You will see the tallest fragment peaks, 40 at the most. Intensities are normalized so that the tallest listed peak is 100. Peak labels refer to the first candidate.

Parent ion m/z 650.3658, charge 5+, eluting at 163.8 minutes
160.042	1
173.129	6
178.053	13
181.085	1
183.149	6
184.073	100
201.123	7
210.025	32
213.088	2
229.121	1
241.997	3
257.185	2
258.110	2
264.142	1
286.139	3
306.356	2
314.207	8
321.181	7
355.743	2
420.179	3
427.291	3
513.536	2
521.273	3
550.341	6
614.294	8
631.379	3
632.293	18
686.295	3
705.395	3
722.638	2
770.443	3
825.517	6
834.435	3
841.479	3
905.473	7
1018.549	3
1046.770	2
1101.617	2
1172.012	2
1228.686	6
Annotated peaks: y5 at 521.273, y7 +AL at 705.395, y8 +E at 834.435, y9 +A at 905.473, y10 +I at 1018.549, y12 +PL at 1228.686, b2 +SL at 201.123, b3 +I at 314.207, b4 +L at 427.291, y8-CH4SO at 770.443, y9-CH4SO at 841.479, a2 at 173.129
Ranked matches:
  SLILVGLAQNLPDSTLGDLVPLIAEALAM(+15.99)GVK [90%]
Formula: C146H251N35O45S; Monoisotopic mass: 3246.8149 Da; Precursor mass error: -6.9 ppm; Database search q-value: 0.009; Order not shown by the fragments: S1-L2, V5-V20, P21-L22, A26-L27, A28-K32

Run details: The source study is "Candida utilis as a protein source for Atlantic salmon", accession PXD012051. This sample is of Salmo salar origin. The sample: material: blood plasma. Peptides were generated by digestion with trypsin. Recorded on Q Exactive.